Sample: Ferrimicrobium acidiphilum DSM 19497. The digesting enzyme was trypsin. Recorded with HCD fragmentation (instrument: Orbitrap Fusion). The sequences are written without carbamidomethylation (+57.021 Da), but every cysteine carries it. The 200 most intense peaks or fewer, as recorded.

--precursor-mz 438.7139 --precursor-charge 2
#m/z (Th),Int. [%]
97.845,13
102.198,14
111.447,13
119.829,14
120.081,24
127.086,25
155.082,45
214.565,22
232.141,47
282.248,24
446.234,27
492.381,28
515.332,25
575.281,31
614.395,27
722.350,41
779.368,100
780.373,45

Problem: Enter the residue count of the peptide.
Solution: It has 8 residues.

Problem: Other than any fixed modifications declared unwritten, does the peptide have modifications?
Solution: No reportable modification.

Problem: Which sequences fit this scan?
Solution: PGFEVDGR (99%)

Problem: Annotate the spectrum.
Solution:
232.141	y2
446.234	y4
575.281	y5
722.350	y6
779.368	y7
155.082	b2
127.086	a2
120.081	immonium F
780.373	y7 iso1

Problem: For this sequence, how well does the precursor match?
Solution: Theoretical m/z = 438.7141, thus error = -0.6 ppm.